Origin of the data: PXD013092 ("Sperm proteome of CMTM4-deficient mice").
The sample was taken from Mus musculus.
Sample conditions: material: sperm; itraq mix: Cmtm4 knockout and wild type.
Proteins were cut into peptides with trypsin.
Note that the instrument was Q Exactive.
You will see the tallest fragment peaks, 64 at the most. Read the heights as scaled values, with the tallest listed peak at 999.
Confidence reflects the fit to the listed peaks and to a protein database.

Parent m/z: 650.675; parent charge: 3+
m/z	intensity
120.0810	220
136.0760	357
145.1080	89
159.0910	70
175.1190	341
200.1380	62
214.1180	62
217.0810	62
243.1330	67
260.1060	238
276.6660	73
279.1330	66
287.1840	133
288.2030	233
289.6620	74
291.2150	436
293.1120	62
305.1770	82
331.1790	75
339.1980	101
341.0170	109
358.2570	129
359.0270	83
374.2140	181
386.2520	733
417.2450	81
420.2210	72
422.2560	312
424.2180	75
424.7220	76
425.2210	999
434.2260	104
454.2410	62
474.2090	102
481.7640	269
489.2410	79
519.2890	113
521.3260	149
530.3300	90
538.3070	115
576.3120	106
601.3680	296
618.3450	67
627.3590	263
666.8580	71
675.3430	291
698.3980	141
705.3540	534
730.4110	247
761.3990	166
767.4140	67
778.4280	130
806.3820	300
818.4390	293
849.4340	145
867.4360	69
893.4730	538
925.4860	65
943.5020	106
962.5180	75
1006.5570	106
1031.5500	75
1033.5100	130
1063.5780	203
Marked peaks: y1 at 175.1190, y3 at 374.2140, y4 at 489.2410, y6 at 675.3430, y7 at 806.3820, y9 at 1033.5100, b3 at 420.2210, b4 at 519.2890, b5 at 576.3120, b6 at 705.3540, b7 at 818.4390, b9 at 1031.5500, whole tag at 145.1080
Peptide call: [+144.1021]-SSTVGEIVNLMSVDAQR, 99%
Molecular formula: C78[13C]3H140N23[15N]O29S | Calculated mass: 1949.0010 Da | Bond coverage: 12 of 16 | Source protein: Multidrug resistance-associated protein 1 (Abcc1, O35379) | Protein positions: 418-434 | Protein's organism: Mus musculus | Residues the ladder does not order: S1-T3, S12-V13, A15-Q16